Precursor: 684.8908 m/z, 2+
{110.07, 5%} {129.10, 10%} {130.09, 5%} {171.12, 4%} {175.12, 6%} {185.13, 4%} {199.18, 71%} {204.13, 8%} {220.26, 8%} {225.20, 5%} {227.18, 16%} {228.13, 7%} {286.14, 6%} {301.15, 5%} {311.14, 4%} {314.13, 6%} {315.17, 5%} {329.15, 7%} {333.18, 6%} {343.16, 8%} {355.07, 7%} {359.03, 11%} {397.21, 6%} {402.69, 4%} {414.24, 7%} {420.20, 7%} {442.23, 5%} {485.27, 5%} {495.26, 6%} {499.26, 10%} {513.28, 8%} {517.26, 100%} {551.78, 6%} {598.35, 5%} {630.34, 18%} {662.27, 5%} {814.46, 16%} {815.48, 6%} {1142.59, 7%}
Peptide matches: {"LIGDGVAIIPSEGK": "99%"}
PTMs: none | Chemical formula: C61H105N15O20 | Calculated mass: 1367.7660 Da | Share of listed intensity explained: 69% | Backbone bonds with an ion: 7 of 13 | Protein: PTS system sucrose-specific EIIBCA component (SP_0577, A0A0H2UP00) | Species: Streptococcus pneumoniae | Precursor neutral mass: 1367.767 Da | Order not fixed by the main ion series: G3-V6, A7-I8, G13-K14
Labelled peaks: 129.10 (y_1-H2O); 130.09 (y_1-NH3); 199.18 (a_2); 204.13 (y_2); 227.18 (b_2); 228.13 (int. GVA); 315.17 (y_3-H2O); 329.15 (int. GDGV); 333.18 (y_3); 343.16 (int. IGDG); 420.20 (y_4); 499.26 (y_5-H2O); 517.26 (y_5); 630.34 (y_6); 814.46 (y_8); 1142.59 (y_12)

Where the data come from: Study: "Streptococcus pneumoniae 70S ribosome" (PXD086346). Derived from Streptococcus pneumoniae TIGR4. Purified 70S ribosomes were lysed in LDS buffer with nuclease. 20 µg of protein was run partway into a 10% Bis-Tris gel and Coomassie stained. Each lane was cut into three slices and digested with trypsin. LC-MS/MS on a Q Exactive HF. Experimental condition: strain: TIGR4; material: purified 70S ribosome; genotype: wild type; extract: in-gel trypsin digest, three gel slices. The proteins underwent trypsin digestion. Measurements were performed with Q Exactive HF as the instrument.